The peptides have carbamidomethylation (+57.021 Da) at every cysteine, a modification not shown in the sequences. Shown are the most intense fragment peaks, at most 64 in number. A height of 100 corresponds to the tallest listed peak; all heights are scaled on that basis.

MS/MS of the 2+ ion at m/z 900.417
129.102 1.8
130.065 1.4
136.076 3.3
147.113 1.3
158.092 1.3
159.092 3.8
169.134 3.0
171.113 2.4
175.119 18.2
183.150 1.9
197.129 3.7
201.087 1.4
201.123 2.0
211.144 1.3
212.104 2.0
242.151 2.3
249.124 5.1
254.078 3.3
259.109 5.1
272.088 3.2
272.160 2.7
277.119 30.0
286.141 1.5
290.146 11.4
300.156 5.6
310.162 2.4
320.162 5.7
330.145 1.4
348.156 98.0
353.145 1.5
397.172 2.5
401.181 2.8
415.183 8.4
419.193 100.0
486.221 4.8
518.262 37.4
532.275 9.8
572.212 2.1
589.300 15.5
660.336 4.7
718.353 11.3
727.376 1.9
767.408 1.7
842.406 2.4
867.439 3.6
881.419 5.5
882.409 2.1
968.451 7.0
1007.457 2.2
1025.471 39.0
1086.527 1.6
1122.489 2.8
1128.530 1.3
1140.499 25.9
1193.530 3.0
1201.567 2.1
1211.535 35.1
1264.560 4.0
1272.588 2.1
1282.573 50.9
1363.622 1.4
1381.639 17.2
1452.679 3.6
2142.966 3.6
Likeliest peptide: (fo)-TFAAVAADGSYWLEDR (0.85); anything else (0.15)
Modifications: formylation on the N-terminus | Molecular formula: C81H114N20O27 | Calculated mass: 1798.8162 Da | Observed mass: 1798.819 Da
Explained peaks:
129.102 1.8 <?>
130.065 1.4 <?>
136.076 3.3 <imm Y>
147.113 1.3 <?>
158.092 1.3 <y1-NH3>
159.092 3.8 <imm W>
169.134 3.0 <?>
171.113 2.4 <internal AV>
175.119 18.2 <y1>
183.150 1.9 <?>
197.129 3.7 <?>
201.087 1.4 <?>
201.123 2.0 <?>
211.144 1.3 <?>
212.104 2.0 <?>
242.151 2.3 <internal AAV>
249.124 5.1 <a2>
254.078 3.3 <?>
259.109 5.1 <b2-H2O>
272.088 3.2 <?>
272.160 2.7 <?>
277.119 30.0 <b2>
286.141 1.5 <?>
290.146 11.4 <y2>
300.156 5.6 <?>
310.162 2.4 <?>
320.162 5.7 <a3>
330.145 1.4 <b3-H2O>
348.156 98.0 <b3>
353.145 1.5 <?>
397.172 2.5 <?>
401.181 2.8 <b4-H2O>
415.183 8.4 <?>
419.193 100.0 <b4>
486.221 4.8 <?>
518.262 37.4 <b5>
532.275 9.8 <y4>
572.212 2.1 <?>
589.300 15.5 <b6>
660.336 4.7 <b7>
718.353 11.3 <y5>
727.376 1.9 <?>
767.408 1.7 <?>
842.406 2.4 <?>
867.439 3.6 <?>
881.419 5.5 <y6>
882.409 2.1 <?>
968.451 7.0 <y7>
1007.457 2.2 <y8-H2O>
1025.471 39.0 <y8>
1086.527 1.6 <?>
1122.489 2.8 <y9-H2O>
1128.530 1.3 <?>
1140.499 25.9 <y9>
1193.530 3.0 <y10-H2O>
1201.567 2.1 <?>
1211.535 35.1 <y10>
1264.560 4.0 <y11-H2O>
1272.588 2.1 <?>
1282.573 50.9 <y11>
1363.622 1.4 <?>
1381.639 17.2 <b13>
1452.679 3.6 <y13>
2142.966 3.6 <?>

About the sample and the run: Species: Sordaria macrospora. Conditions of this sample: material: mycelium; medium: Sordaria Westergaard's medium with 50 nM biotin and 40 mg/L arginine; time: 4 days growth; treatment: biotin boost 10 µM, 30 min; extract: biotin affinity purification (Strep-Tactin). Digest: trypsin. Tandem mass spectra were obtained on Q Exactive HF. The peak lists were processed by MaxQuant, which moves fragments of known charge to their 1+ m/z.